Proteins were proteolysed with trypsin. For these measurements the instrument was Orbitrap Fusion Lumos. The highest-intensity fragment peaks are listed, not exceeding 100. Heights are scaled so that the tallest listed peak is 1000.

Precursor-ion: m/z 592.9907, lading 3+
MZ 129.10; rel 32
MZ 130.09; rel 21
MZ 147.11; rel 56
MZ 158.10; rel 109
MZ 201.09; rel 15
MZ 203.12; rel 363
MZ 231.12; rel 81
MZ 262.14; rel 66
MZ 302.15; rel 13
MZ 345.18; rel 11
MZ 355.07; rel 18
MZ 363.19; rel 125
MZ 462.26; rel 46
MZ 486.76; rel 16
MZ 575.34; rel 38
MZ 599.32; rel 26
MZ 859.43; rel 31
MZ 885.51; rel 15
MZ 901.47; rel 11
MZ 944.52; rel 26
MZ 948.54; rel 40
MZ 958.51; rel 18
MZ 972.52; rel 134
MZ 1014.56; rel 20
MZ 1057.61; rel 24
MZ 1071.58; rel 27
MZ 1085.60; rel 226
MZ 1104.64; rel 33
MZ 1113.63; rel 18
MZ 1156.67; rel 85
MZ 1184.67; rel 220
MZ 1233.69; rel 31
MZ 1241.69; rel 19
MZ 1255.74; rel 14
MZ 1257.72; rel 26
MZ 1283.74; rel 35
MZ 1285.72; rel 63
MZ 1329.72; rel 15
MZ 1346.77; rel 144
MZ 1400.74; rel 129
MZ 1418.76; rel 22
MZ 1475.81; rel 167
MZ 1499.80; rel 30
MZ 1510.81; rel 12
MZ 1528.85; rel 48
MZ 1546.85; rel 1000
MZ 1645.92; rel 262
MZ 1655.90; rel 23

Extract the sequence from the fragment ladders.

Taking the precursor at m/z 592.9907 with its charge of 3+, we get a neutral mass of 1775.950 Da.

Beginning at water plus a proton (19.018), read the y ions from the C-terminus:
y1 147.11: +128.09 = K
y2 262.14: +115.03 = D
y3 363.19: +101.05 = T
y4 462.26: +99.07 = V
y5 575.34: +113.08 = L/I
y ion 948.54: +373.20 = a gap, not read here
y ion 1104.64: +156.10 = R
y ion 1233.69: +129.05 = E
y ion 1346.77: +113.08 = L/I
y ion 1475.81: +129.04 = E
y ion 1546.85: +71.04 = A
y ion 1645.92: +99.07 = V
Last y ion to MH+: 131.04 = M

b ladder from the N-terminus, baseline proton = 1.007:
b2 231.12: +230.11 = maybe M + V; order not shown
b3 302.15: +71.03 = A

Together the steps give MVAELER[gap 373.20]LVTDK, with each open stretch written as its mass. L is written for L/I.

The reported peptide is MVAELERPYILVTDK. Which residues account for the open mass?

PYI accounts for the 373.20 gap (calc. 373.200).
Total: 1775.949 Da calculated, 1775.950 Da from the precursor.

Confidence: 0.99
Interpreted peaks:
y13	1546.85
a2	203.12
y14	1645.92
y12	1475.81
y11	1346.77
y3	363.19
b2	231.12
y2	262.14
y1	147.11
y13-H2O	1528.85
y4	462.26
y8	948.54
y5	575.34
y9	1104.64
y1-H2O	129.10
y10	1233.69
y1-NH3	130.09
internal-AE	201.09
b3	302.15
y3-H2O	345.18